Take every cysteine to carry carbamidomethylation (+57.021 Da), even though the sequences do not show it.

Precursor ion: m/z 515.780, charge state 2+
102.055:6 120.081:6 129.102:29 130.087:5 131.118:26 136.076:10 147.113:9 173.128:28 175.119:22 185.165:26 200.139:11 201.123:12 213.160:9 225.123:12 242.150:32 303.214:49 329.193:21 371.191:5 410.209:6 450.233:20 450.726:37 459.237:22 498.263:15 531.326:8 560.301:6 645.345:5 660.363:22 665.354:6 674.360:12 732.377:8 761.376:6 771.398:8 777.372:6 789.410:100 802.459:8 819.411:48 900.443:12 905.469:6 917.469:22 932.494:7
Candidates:
1. IQEELDKR (high)
Mods: none
Calculated mass: 1029.5455 Da
Observed mass: 1029.545 Da
Stretches of unproven order: L5-D6
Peak identities:
102.055 6 Imm-E
120.081 6 unassigned
129.102 29 unassigned
130.087 5 unassigned
131.118 26 unassigned
136.076 10 unassigned
147.113 9 unassigned
173.128 28 unassigned
175.119 22 y1
185.165 26 unassigned
200.139 11 unassigned
201.123 12 unassigned
213.160 9 unassigned
225.123 12 b2-NH3
242.150 32 b2
303.214 49 y2
329.193 21 unassigned
371.191 5 b3
410.209 6 unassigned
450.233 20 y7-H2O 2+
450.726 37 y7-NH3 2+
459.237 22 y7 2+
498.263 15 unassigned
531.326 8 y4
560.301 6 unassigned
645.345 5 unassigned
660.363 22 y5
665.354 6 unassigned
674.360 12 unassigned
732.377 8 unassigned
761.376 6 unassigned
771.398 8 y6-H2O
777.372 6 unassigned
789.410 100 y6
802.459 8 unassigned
819.411 48 unassigned
900.443 12 y7-NH3
905.469 6 unassigned
917.469 22 y7
932.494 7 unassigned

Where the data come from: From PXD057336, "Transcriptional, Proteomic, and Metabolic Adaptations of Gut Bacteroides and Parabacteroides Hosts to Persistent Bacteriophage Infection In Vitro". The proteins underwent trypsin digestion. Setup: Orbitrap Exploris 480, HCD.